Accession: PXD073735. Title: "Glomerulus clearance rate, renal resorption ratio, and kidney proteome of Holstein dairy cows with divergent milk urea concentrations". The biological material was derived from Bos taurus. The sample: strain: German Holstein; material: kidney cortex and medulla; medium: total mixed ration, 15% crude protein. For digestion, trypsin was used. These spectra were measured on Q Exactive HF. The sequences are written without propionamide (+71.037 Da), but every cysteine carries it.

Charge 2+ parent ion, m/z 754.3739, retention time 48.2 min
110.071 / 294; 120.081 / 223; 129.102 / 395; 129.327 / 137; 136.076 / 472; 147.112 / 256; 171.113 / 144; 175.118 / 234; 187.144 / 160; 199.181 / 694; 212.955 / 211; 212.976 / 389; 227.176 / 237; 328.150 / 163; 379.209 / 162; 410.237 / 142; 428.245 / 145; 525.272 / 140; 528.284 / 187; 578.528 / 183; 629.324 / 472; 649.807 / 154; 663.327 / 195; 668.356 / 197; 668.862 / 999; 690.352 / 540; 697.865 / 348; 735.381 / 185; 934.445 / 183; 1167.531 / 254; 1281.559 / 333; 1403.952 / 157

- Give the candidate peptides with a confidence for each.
  LINSSEELQDGFR (0.99)

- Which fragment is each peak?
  [(120.08, "F immonium"), (175.12, "y1"), (199.18, "a2"), (227.18, "b2"), (379.21, "y3"), (410.24, "b4-H2O"), (428.25, "b4"), (735.38, "y6"), (1167.53, "y10"), (1281.56, "y11")]

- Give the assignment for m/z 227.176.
  The signal at m/z 227.176 is annotated b2: the first 2 residues (LI), charge 1+.

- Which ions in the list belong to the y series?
  y1, y3, y6, y10 and y11.

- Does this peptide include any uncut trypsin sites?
  There are none.